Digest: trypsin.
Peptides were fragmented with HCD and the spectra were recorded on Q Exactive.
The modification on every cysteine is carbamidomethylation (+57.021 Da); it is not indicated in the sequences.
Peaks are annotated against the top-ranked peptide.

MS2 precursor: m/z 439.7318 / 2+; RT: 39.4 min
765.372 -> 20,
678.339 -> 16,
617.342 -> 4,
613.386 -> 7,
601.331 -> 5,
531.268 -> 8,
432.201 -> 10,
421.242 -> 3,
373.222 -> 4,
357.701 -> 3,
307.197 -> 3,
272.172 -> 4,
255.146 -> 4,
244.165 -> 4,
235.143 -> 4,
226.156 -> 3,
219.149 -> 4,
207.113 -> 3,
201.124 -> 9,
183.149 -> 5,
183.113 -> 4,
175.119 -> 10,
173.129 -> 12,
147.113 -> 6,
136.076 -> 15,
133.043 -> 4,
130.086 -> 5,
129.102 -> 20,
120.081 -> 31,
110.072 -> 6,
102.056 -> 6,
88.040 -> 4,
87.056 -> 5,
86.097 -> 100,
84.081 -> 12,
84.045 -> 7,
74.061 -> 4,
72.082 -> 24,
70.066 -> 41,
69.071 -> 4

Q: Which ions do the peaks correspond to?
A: {"y1": 175.119, "y2": 272.172, "y3": 432.201, "y4": 531.268, "y5": 678.339, "y6": 765.372, "b2": 201.124, "y2-NH3": 255.146, "b2-H2O": 183.113, "a2": 173.129, "imm(P)": 70.066, "imm(V)": 72.082, "imm(L/I)": 86.097, "imm(F)": 120.081, "imm(C(cam))": 133.043}

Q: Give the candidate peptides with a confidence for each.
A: ISFVCPR (secure)

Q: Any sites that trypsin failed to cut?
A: No missed sites.

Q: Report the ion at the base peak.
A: The ion imm(L/I) gives the peak at m/z 86.097; it corresponds to the immonium ion of leucine or isoleucine.

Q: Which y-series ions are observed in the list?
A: y1, y2, y3, y4, y5 and y6.